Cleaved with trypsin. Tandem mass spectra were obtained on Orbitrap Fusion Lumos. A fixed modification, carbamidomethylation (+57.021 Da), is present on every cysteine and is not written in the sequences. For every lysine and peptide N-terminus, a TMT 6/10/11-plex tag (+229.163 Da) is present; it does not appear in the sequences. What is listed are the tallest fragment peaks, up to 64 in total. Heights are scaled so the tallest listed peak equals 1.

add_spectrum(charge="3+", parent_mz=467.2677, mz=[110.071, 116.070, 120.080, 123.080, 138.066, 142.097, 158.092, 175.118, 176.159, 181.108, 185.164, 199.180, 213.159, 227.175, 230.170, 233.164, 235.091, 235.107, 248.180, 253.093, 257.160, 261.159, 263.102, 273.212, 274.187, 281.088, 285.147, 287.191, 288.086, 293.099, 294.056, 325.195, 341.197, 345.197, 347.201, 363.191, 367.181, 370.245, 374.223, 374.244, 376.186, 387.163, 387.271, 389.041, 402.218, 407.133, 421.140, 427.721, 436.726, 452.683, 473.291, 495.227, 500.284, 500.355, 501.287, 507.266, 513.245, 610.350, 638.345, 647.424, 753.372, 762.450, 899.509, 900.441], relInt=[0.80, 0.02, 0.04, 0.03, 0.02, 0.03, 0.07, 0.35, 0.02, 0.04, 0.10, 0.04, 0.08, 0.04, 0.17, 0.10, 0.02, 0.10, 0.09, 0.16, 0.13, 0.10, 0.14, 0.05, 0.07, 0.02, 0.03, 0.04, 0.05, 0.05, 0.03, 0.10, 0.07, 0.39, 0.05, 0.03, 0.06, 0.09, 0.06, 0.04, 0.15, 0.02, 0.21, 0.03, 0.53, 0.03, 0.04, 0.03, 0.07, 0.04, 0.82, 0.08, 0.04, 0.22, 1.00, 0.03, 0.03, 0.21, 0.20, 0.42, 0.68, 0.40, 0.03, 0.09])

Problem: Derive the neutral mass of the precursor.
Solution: 1398.781 Da, which is the difference m/z − 1.00728 multiplied by 3.

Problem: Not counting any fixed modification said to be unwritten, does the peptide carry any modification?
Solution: Yes. Modification(s): deamidation on N1.

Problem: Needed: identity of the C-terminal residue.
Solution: Arginine, R.

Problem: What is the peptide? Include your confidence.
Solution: N(+0.98)GVHDFILVR, firm, 99%

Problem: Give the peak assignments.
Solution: imm. H = 110.071, imm. F = 120.080, y1-NH3 = 158.092, y1 = 175.118, int(LV-CO) = 185.164, int(IL-CO) = 199.180, int(LV) = 213.159, int(IL) = 227.175, intact tag = 230.170, int(FI-CO) = 233.164, int(DF-CO) = 235.107, int(HD) = 253.093, y2-NH3 = 257.160, int(FI) = 261.159, int(DF) = 263.102, y2 = 274.187, b1 = 345.197, y3-NH3 = 370.245, a2 = 374.223, int(FIL) = 374.244, int(DFI) = 376.186, y3 = 387.271, b2 = 402.218, a3 = 473.291, y4 = 500.355, b3 = 501.287, b7 2+ = 507.266, int(HDFI) = 513.245, a4 = 610.350, b4 = 638.345, y5 = 647.424, b5 = 753.372, y6 = 762.450, y7 = 899.509, b6 = 900.441